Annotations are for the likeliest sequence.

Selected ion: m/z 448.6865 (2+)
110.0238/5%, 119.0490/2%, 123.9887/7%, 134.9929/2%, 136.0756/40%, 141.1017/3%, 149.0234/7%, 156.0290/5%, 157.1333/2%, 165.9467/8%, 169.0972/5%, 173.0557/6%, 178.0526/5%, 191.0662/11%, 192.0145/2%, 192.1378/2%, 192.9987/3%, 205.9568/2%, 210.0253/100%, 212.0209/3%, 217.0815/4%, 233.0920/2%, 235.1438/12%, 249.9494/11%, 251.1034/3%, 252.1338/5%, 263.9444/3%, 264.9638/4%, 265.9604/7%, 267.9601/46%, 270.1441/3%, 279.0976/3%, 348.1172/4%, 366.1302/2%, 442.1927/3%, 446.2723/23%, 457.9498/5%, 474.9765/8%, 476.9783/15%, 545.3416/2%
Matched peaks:
y2: 191.0662
b2: 279.0976
b3: 366.1302
y2-H2O: 173.0557
y5-H2O: 442.1927
b3-H2O: 348.1172
a2: 251.1034
Y immonium: 136.0756
Match: YDSAPATDG
Match confidence: possible

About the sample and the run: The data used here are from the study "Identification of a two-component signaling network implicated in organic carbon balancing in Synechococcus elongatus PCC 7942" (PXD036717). Sample from Synechococcus elongatus PCC 7942 = FACHB-805. Sample details: strain: PCC 7942; material: cells; genotype: sucrose export strain (CscB-SPS); extract: streptavidin-enriched biotinylated proteins; comparison: ManS-APEX2 bait versus parent strain without fusion. Protease for the digest: trypsin. Instrument for these spectra: Q Exactive. Fragment m/z values are singly charged equivalents where a charge could be assigned, and as recorded otherwise.